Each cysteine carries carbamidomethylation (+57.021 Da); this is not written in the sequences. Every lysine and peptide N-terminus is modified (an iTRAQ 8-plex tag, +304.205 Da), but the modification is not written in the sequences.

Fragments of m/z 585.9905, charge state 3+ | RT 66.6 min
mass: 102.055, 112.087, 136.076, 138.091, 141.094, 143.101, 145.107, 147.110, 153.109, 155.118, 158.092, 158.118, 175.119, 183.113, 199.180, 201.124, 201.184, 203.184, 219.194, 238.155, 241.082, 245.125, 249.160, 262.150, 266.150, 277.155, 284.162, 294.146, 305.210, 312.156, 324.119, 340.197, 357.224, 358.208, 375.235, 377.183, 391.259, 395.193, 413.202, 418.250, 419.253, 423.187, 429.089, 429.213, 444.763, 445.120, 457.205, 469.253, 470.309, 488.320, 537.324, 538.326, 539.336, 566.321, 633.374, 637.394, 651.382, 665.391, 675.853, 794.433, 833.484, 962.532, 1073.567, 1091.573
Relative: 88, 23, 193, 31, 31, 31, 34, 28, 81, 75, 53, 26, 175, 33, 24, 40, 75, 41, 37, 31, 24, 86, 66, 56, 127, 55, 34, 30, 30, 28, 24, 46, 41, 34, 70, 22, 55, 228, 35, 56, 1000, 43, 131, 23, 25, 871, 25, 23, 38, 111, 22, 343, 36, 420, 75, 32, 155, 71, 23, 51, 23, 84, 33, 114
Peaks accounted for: {"175.119": "y1 +R", "262.150": "y2 +S", "375.235": "y3 +L", "488.320": "y4 +L", "651.382": "y5 +Y", "833.484": "y7 +T[Dehydrated]V", "962.532": "y8 +E", "1091.573": "y9 +E", "419.253": "b1 +N", "566.321": "b2 +F", "665.391": "b3 +V", "794.433": "b4 +E", "158.092": "y1-NH3", "245.125": "y2-NH3", "357.224": "y3-H2O", "358.208": "y3-NH3", "470.309": "y4-H2O", "633.374": "y5-H2O", "1073.567": "y9-H2O", "391.259": "a1", "538.326": "a2", "637.394": "a3", "155.118": "internal T[Dehydrated]V-CO", "183.113": "internal T[Dehydrated]V", "201.124": "internal LS", "249.160": "internal YL-CO", "277.155": "internal YL", "294.146": "internal ET[Dehydrated]V-H2O", "312.156": "internal ET[Dehydrated]V", "102.055": "E immonium", "112.087": "R-NH3 immonium", "136.076": "Y immonium", "305.210": "cleaved tag", "539.336": "a2 isotope"}
Top candidate: NFVEET[Dehydrated]VYLLSR
Confidence in the match: 80%
Not ruled out: NFVEE[Dehydrated]TVYLLSR, probability 5%; something unlisted, probability 15%
These differ only in where the modification sits.

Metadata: organism=Rattus rattus. Recorded for this sample: material: INS-1E insulinoma cells; strain: INS-1E. The digesting enzyme was trypsin. Fragment spectra were generated by HCD and measured on LTQ Orbitrap Velos.